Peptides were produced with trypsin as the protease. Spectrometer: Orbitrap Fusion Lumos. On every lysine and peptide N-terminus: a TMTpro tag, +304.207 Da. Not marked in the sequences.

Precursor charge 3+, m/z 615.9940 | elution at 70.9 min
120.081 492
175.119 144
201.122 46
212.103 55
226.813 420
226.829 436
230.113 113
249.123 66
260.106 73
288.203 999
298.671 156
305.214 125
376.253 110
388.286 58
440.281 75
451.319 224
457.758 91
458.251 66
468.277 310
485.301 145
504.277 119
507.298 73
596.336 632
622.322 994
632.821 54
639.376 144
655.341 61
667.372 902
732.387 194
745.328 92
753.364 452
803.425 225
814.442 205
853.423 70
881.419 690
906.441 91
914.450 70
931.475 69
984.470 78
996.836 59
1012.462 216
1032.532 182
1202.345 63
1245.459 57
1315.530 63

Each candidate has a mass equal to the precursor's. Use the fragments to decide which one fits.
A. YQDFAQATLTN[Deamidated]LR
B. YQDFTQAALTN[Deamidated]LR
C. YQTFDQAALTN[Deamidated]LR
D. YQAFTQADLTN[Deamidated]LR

The answer is YQAFTQADLTN[Deamidated]LR, option D.

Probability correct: 99%
Annotated peaks: [(120.081, "immonium F"), (175.119, "y1"), (212.103, "int TQ-H2O"), (230.113, "int TQ"), (249.123, "int FT"), (288.203, "y2"), (305.214, "intact tag"), (440.281, "a1"), (468.277, "b1"), (504.277, "y4"), (596.336, "b2"), (639.376, "a3"), (667.372, "b3"), (732.387, "y6"), (803.425, "y7"), (814.442, "b4"), (914.450, "y8-NH3"), (931.475, "y8"), (1032.532, "y9")]